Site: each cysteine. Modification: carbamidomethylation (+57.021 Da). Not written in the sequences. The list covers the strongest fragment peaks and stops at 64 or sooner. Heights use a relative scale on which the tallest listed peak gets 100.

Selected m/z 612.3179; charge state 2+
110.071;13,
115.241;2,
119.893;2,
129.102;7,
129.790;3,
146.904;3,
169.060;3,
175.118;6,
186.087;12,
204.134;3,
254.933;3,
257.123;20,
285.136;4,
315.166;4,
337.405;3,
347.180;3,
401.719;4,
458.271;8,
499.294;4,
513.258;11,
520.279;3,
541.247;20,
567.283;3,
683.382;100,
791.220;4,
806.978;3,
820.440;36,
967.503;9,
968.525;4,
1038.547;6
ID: GQAFHPQPVSR (very strong, 99%)
Modified residues: none | Backbone bonds with an ion: 6 of 10
Annotation:
ion	m/z
Imm-H	110.071
b2-NH3	169.060
y1	175.118
b2	186.087
b3	257.123
FH internal	285.136
y7-H2O++	401.719
y4	458.271
a5	513.258
b5	541.247
y6	683.382
y7	820.440
y8	967.503
y9	1038.547

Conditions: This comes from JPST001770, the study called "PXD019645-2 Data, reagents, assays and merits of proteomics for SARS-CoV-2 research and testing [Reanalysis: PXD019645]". Digest: trypsin. The data come from Orbitrap Fusion Lumos.